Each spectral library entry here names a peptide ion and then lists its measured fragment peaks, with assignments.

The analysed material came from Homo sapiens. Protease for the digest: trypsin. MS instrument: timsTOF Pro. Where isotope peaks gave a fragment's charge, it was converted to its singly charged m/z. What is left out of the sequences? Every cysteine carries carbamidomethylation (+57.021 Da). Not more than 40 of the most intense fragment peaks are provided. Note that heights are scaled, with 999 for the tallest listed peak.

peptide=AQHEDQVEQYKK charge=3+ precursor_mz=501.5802
[262.1436,203]
[339.1858,264] y5-H2O 2+
[382.1306,124]
[384.0488,120]
[403.1579,156]
[409.1726,93]
[430.1592,252]
[435.5482,400]
[453.2401,479] y7-NH3 2+
[464.2200,167]
[474.1689,187]
[477.9031,323] y11 3+
[486.7139,483]
[531.2928,108]
[549.3225,455]
[558.3010,152]
[566.3277,236] y4
[581.2321,175] b5
[583.7809,306] y9 2+
[584.3165,193]
[590.2868,148]
[598.2557,160]
[598.2726,172]
[606.2921,211]
[653.8750,114]
[654.9848,118]
[657.2924,197]
[678.3466,79] y5-NH3
[691.3109,114]
[695.3785,634] y5
[698.3831,379]
[709.2961,999] b6
[719.3346,323]
[791.3287,108] b7-NH3
[795.4521,257]
[838.3231,181]
[893.3676,104]
[1228.5183,91] b10
[1303.6434,614] y10
[1468.6906,775]
Assignment confidence: 0.99

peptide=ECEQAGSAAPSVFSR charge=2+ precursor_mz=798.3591
[290.0793,112] b2
[409.2143,111]
[418.1378,60] int(CEQ)
[426.1585,46]
[469.2030,49]
[529.1638,173]
[547.1805,107] b4
[591.3058,63]
[600.2085,181] b5-H2O
[618.2189,144] b5
[620.2229,60]
[652.3409,89]
[657.2213,56]
[692.3723,886] y6
[699.2404,45]
[719.3748,159]
[722.3835,91]
[726.2545,81]
[732.3206,44]
[762.2718,42] b7
[763.4109,471] y7
[801.2130,73]
[815.2984,67] b8-H2O
[834.4476,244] y8
[877.4551,226]
[921.4815,285] y9
[978.5012,625] y10
[1005.5123,64]
[1049.5417,398] y11
[1050.4303,47]
[1307.6528,45]
[1344.6945,49]
[1441.7416,269]
[1465.6743,52]
[1487.5162,109]
[1538.7972,81]
[1557.6819,43]
[1576.7098,80]
[1595.7211,297] precursor
[1595.8226,999]
Assignment confidence: 0.99

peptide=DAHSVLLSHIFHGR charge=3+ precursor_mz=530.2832
[324.1289,260] b3
[369.1983,235] y3
[383.7055,155] y6 2+
[393.1517,81] b4-H2O
[411.1604,87] b4
[443.6911,113]
[446.1653,78]
[451.2644,68] int(LLSH)
[462.2586,138]
[492.2212,141] b5-H2O
[499.2394,72] y4-NH3
[510.2299,215] b5
[517.2728,142]
[619.3533,151]
[623.3150,209] b6
[629.3510,865] y5
[637.3654,145]
[725.3224,65]
[736.3945,102] b7
[766.4136,197] y6
[774.4236,106]
[789.3270,146]
[805.4259,182] b8-H2O
[822.3824,178]
[823.4302,301] b8
[853.4438,409] y7
[886.3783,139]
[887.3777,279]
[888.4215,83]
[960.4862,182] b9
[966.5317,124] y8
[1079.6083,88] y9
[1178.6801,174] y10
[1247.7025,131] y11-H2O
[1265.7098,506] y11
[1402.7712,378] y12
[1546.7889,751]
[1552.8022,123]
[1570.8304,248]
[1588.8416,999] precursor
Assignment confidence: 0.99

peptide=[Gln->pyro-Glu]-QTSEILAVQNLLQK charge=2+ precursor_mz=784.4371
[256.0881,82]
[282.1017,176]
[300.1203,103] b3
[326.1882,76]
[395.2664,147]
[399.1906,102]
[404.5832,71]
[411.1483,431] b4-H2O
[429.1613,738] b4
[452.2393,96]
[455.2646,110] int(VQNL)
[473.2349,108]
[496.2310,138]
[514.2513,658] a5
[524.2363,124] b5-H2O
[526.2932,315]
[542.2444,972] b5
[615.3837,173] y5
[639.3785,151]
[655.3297,412] b6
[708.3599,123] b7-H2O
[726.3711,280] b7
[727.4139,171]
[728.3734,114]
[743.4387,859] y6
[752.4711,91]
[815.4827,86]
[842.5088,988] y7
[913.5484,955] y8
[915.5649,93]
[917.5357,69]
[942.5119,72]
[1010.6283,100]
[1014.3699,87]
[1026.6381,999] y9
[1031.5568,80]
[1087.7079,79]
[1160.7716,101]
[1168.6067,157]
[1283.4645,232]
Assignment confidence: 0.99